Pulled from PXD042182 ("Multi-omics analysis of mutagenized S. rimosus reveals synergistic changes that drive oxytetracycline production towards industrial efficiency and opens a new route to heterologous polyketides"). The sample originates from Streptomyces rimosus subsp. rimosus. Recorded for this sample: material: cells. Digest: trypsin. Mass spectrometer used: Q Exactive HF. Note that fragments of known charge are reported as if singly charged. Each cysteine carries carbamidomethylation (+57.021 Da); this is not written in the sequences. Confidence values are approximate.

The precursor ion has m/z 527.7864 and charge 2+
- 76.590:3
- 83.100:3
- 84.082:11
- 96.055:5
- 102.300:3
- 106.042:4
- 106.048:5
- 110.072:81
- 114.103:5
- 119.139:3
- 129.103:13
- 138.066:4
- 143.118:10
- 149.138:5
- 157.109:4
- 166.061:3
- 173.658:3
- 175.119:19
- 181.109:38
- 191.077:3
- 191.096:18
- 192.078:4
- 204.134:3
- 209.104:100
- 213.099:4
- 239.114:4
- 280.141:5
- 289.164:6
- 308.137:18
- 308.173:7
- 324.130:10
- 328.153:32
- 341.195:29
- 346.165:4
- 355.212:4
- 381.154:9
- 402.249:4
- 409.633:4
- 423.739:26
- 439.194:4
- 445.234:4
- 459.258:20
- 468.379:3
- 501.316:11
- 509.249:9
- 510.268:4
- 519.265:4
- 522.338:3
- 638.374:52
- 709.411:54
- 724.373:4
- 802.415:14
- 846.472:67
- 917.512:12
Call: HAHAHVLGGR
Probability correct: 99%
Modified residues: none | Chemical formula: C45H71N19O11 | Calculated mass: 1053.5580 Da | Error: +0.2 ppm | Matched intensity: 73% | Backbone bonds with an ion: 8 of 9 | Species: Streptomyces rimosus | Precursor neutral mass: 1053.558 Da | Stretches of unproven order: none
Peaks accounted for:
ion	m/z
y1	175.119
y3	289.164
y4	402.249
y5	501.316
y6	638.374
y7	709.411
y7 2+	355.212
y8	846.472
y8 2+	423.739
y9	917.512
y9 2+	459.258
b2	209.104
b3	346.165
y1-H2O	157.109
b2-H2O	191.096
b3-H2O	328.153
a2	181.109
internal AHA	280.141
internal AHV	308.173
internal HAHV	445.234
imm(H)	110.072